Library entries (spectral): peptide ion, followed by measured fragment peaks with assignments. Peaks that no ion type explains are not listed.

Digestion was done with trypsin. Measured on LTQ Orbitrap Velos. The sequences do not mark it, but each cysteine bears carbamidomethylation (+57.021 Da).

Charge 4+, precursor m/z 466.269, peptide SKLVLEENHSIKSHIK
102.054 (89) <imm. E>
110.071 (134) <imm. H>
129.102 (1000) <y1-H2O+>
147.112 (120) <y1+>
216.133 (228) <b2+>
260.198 (89) <y2+>
329.219 (98) <b3+>
428.285 (226) <b4+>
461.760 (198) <precursor-H2O++++>
462.012 (203) <precursor-NH3++++>
484.286 (92) <y4+>
523.291 (118) <y9-H2O++>
532.304 (117) <y9++>
588.305 (90) <y10-NH3++>
596.821 (231) <y10++>
652.333 (190) <y11-H2O++>
652.834 (219) <y11-NH3++>
661.347 (226) <y11++>
709.377 (115) <y12-NH3++>
717.886 (354) <y12++>
812.497 (116) <y7+>
Match confidence: confident, 99%